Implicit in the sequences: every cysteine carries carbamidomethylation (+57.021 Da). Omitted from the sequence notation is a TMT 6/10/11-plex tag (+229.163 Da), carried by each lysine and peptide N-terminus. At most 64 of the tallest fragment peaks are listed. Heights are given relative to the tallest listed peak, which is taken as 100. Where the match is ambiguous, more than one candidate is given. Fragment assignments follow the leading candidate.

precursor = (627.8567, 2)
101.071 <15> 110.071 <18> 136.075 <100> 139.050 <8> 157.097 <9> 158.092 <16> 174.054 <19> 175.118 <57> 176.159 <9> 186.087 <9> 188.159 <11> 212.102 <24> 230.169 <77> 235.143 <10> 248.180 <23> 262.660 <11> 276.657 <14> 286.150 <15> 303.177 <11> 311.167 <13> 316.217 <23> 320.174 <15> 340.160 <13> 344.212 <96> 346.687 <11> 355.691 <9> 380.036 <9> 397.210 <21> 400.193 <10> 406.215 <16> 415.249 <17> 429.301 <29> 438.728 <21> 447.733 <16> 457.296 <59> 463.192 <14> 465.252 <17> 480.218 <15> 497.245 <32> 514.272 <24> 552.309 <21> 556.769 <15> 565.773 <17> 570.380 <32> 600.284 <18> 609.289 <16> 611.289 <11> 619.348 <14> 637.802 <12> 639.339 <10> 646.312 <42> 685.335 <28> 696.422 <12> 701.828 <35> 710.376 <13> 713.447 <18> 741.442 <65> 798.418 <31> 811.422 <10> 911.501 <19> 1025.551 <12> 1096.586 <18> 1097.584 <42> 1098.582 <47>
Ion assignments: y1 +R (175.118), y2 +Q (303.177), y4 +PN (514.272), y6 +GN (685.335), y7 +L (798.418), y8 +I (911.501), b1 +N (344.212), b2 +I (457.296), b3 +L (570.380), b5 +GN (741.442), y1-NH3 (158.092), y2-NH3 (286.150), y3-NH3 (400.193), y4-NH3 (497.245), y5-NH3 (611.289), a1 (316.217), a2 (429.301), a5 (713.447), p-NH3++ (619.348), int(PNQ) (340.160), Imm-Q (101.071), intact tag (230.169)
Top hit: NILGNPNQR - 99%
PTMs: only the fixed ones | Intensity explained: 47% | Bonds covered: 6 of 8 | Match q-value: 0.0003 | Source protein: Sterile alpha motif domain-containing protein 9-like (Samd9l, Q69Z37) | Position in protein: 347-355 | Taxon: Mus musculus

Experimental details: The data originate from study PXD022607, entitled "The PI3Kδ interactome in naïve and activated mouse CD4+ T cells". Sample organism: Mus musculus. Experimental condition: material: CD4+ T cell blasts; extract: streptavidin affinity purification; mixed: p110δ-AviTag vs control pull-down, unstimulated vs TCR-stimulated. Digested with trypsin. Setup: Q Exactive Plus, HCD.